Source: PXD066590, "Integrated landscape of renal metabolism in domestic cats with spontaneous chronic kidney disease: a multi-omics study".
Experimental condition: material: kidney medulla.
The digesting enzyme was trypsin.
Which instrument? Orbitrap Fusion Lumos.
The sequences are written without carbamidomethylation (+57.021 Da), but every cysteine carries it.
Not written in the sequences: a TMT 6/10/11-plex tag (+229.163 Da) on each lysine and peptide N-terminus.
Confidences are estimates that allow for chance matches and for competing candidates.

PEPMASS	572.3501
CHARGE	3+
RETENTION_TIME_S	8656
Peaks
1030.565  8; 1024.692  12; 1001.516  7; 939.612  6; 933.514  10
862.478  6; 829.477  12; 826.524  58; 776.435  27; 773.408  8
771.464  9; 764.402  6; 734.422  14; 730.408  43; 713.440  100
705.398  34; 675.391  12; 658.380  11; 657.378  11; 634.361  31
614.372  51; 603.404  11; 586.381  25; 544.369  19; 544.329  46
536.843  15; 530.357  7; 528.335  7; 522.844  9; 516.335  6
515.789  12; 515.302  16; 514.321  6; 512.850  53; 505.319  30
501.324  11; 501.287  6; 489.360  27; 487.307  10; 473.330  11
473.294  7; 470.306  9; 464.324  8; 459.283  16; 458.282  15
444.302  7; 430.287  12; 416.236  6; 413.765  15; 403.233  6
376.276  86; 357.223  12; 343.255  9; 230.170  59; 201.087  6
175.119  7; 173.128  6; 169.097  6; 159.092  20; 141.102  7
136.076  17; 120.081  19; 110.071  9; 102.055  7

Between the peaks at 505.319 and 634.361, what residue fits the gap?
Here the gap is 129.042, a match for glutamate (E) with its residue mass of 129.043.

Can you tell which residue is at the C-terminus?
K, lysine.

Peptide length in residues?
12 residues long.

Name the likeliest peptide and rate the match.
ADVVVLLAAEEK (99%)

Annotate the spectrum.
376.276 (y1); 505.319 (y2); 634.361 (y3); 705.398 (y4); 776.435 (y5); 416.236 (b2); 515.302 (b3); 614.372 (b4); 713.440 (b5); 826.524 (b6); 939.612 (b7); 487.307 (a3); 102.055 (immonium E); 230.170 (whole tag)

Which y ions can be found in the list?
y1, y2, y3, y4 and y5.

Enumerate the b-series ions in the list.
b2, b3, b4, b5, b6 and b7.